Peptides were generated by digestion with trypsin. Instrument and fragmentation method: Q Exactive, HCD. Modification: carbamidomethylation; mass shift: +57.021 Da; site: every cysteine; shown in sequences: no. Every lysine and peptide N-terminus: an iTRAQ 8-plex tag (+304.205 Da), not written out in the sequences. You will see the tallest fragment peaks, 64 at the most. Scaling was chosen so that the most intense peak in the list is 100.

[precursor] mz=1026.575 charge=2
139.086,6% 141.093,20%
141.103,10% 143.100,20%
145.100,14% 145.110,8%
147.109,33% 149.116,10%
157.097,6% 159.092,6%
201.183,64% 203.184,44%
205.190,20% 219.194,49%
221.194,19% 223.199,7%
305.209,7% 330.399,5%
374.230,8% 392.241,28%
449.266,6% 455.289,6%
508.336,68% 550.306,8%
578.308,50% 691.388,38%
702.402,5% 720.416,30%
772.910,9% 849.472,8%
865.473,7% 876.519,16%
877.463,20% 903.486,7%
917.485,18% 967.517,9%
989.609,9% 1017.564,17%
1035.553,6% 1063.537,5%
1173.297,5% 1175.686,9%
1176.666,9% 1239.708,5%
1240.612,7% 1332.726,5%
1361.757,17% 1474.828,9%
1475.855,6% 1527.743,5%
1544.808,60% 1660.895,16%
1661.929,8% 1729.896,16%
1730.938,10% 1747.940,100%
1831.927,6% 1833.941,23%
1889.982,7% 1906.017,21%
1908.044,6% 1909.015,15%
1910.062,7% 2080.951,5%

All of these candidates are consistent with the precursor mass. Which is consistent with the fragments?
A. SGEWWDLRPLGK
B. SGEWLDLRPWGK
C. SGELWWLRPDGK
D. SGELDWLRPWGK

C, which is SGELWWLRPDGK. Count the b and y ions that match: 8 for A, 10 for B, 17 for C and 10 for D.

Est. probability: 99%
Annotation:
y2+: 508.336
b10+: 1544.808
b3+: 578.308
b4+: 691.388
y4+: 720.416
b1+: 392.241
b5+: 877.463
y8+: 1361.757
parent-H2O++: 1017.564
y5+: 876.519
y11+: 1660.895
y9+: 1474.828
b10++: 772.910
y7+: 1175.686
y6+: 989.609
a3+: 550.306
a5+: 849.472
cleaved tag: 305.209
a6+: 1035.553
imm. W: 159.092
b2+: 449.266
b8+: 1332.726
y4-H2O+: 702.402
b6+: 1063.537